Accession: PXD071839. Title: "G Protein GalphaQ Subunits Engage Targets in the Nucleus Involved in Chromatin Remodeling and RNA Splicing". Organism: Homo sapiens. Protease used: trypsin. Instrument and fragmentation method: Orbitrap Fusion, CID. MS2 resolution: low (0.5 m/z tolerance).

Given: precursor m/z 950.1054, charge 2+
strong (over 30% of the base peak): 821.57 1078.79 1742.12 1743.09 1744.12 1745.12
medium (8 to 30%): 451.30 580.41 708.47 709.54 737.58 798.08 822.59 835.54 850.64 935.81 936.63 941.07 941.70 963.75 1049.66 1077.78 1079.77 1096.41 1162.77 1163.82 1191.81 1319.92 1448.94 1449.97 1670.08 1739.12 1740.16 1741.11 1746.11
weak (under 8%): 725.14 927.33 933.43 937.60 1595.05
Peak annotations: [(451.30, "y(1)"), (580.41, "y(2)"), (708.47, "y(3)"), (821.57, "y(4)"), (936.63, "y(5)"), (1049.66, "y(6)"), (1162.77, "y(7)"), (737.58, "b(1)"), (850.64, "b(2)"), (963.75, "b(3)"), (1078.79, "b(4)"), (1191.81, "b(5)"), (1319.92, "b(6)"), (1448.94, "b(7)"), (725.14, "b(7) 2+"), (935.81, "a(3)"), (941.07, "p-H2O 2+"), (937.60, "y(5) M+1"), (1079.77, "b(4) M+1"), (1163.82, "y(7) M+1"), (1449.97, "b(7) M+1")]
First choice: (tmtpro)-K(tmtpro)LIDIQEK(tmtpro)
Match confidence: 0.50
Other contenders: (tmtpro)-K(tmtpro)IIDIQEK(tmtpro), probability 0.50
Mass alone cannot separate the I and L versions.